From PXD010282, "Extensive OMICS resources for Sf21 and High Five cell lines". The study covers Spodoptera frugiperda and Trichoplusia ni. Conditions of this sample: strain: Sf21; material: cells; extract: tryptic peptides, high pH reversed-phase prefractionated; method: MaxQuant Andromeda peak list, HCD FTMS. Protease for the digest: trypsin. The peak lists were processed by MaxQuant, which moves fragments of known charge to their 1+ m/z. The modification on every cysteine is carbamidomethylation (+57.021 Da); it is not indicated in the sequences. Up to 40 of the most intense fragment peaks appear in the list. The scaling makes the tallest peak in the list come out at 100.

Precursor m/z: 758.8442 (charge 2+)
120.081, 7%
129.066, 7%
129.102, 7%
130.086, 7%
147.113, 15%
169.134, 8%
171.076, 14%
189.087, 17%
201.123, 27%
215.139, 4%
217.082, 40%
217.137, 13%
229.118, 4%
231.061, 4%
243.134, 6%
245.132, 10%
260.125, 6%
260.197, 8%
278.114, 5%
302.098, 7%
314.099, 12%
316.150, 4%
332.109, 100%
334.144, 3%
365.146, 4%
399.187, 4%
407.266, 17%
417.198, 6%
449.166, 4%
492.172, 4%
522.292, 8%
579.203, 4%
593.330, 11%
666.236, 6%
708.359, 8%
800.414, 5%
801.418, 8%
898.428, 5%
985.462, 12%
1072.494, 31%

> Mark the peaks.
[(147.11, "y1 +K"), (260.20, "y2 +L"), (407.27, "y3 +F"), (522.29, "y4 +D"), (593.33, "y5 +A"), (708.36, "y6 +D"), (898.43, "y7 +W[Trp->Kynurenin]"), (985.46, "y8 +S"), (1072.49, "y9 +S"), (217.08, "b2 +TD"), (332.11, "b3 +D"), (129.10, "y1-H2O"), (130.09, "y1-NH3"), (314.10, "b3-H2O"), (189.09, "a2"), (201.12, "int(IS)"), (229.12, "int(DI)"), (231.06, "int(DD)"), (278.11, "int(SW[Trp->Kynurenin])"), (302.10, "int(DAD)"), (316.15, "int(DIS)"), (365.15, "int(SSW[Trp->Kynurenin])"), (449.17, "int(DADF)"), (492.17, "int(W[Trp->Kynurenin]DAD)"), (120.08, "Imm-F")]

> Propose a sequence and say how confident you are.
TDDISSW[Trp->Kynurenin]DADFLK [90%]

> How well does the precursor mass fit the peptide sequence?
The expected m/z is 758.8437, making the error +0.6 ppm.

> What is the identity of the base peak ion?
m/z 332.109 is labelled b3, which refers to the first 3 residues (TDD), charge 1+.